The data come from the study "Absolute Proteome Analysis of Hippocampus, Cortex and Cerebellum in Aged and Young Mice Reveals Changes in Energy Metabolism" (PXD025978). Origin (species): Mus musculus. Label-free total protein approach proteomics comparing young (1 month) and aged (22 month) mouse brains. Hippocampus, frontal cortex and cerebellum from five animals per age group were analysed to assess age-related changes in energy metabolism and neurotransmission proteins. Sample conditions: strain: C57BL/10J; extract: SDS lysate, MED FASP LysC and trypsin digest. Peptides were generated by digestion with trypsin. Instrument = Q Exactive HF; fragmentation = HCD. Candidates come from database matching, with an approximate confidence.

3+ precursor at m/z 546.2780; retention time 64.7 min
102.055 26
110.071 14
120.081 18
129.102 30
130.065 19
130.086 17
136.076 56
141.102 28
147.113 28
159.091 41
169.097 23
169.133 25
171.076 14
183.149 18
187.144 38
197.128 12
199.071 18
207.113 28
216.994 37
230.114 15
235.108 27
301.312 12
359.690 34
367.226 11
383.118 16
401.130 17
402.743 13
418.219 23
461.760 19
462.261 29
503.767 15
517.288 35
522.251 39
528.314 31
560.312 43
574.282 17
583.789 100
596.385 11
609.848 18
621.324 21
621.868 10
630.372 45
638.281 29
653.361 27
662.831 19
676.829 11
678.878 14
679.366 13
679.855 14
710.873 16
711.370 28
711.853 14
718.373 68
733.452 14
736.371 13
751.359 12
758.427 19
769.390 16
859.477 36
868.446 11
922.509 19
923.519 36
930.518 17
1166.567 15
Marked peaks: 147.113 y(1) | 638.281 y(5) | 751.359 y(6) | 503.767 y(8)++ | 560.312 y(9)++ | 609.848 y(10)++ | 653.361 y(11)++ | 710.873 y(12)++ | 129.102 y(1)-H2O | 130.086 y(1)-NH3 | 130.065 y(2)-NH3++ | 574.282 y(5)-CH4SO | 528.314 y(9)-CH4SO++ | 678.878 y(12)-CH4SO++ | 199.071 b(2)-H2O | 401.130 b(4)-H2O | 769.390 b(7)-H2O | 868.446 b(8)-H2O | 102.055 a(1)
Top candidate: ESDSVLRVLSQM[+15.9949]EK
P(correct): 99%
Not ruled out: none
Formula: C67H117N19O26S; Calculated mass: 1635.8138 Da; Precursor error: -1.0 ppm; Intensity explained: 26%; Cleavages seen: 8 of 13; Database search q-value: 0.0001; Protein's organism: Mus musculus; Precursor neutral mass: 1635.812 Da
Further peaks fit a co-eluting peptide: LAARLAHACGSDWIPVGSSGSK (4+, m/z 546.53): 522.251 y(6) | 596.385 b(6) | 718.373 y(8) | 1166.567 b(12)